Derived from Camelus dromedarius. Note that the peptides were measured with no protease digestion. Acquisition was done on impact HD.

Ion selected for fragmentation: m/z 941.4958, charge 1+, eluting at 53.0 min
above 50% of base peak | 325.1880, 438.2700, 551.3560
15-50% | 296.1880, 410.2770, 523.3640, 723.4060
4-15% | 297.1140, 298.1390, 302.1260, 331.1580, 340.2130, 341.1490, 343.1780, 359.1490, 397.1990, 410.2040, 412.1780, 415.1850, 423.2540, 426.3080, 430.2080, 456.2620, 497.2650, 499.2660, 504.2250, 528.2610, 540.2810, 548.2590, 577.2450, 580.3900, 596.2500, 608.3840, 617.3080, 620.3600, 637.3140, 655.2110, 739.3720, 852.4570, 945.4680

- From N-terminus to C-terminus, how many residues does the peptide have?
  10 residues.

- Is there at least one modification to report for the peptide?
  Nope.

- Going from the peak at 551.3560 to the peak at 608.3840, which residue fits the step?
  They sit 57.0280 apart, and that matches glycine (G) (residue mass 57.0215).

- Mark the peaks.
  y5	504.2250
y6 +L	617.3080
b4	325.1880
b5 +L	438.2700
b6 +L	551.3560
b7 +G	608.3840
b8 +D	723.4060
b9 +E	852.4570
a5	410.2770
a6	523.3640
int(LGDE)	415.1850

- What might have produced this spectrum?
  PGGLLLGDEA, firm, 99%

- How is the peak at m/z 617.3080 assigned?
  m/z 617.3080 is identified as y6, representing the last 6 residues (LLGDEA), charge 1+.

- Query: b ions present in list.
  b4, b5, b6, b7, b8 and b9.

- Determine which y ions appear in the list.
  y5 and y6.

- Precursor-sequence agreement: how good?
  The error is +2.1 ppm, given a calculated m/z of 941.4938.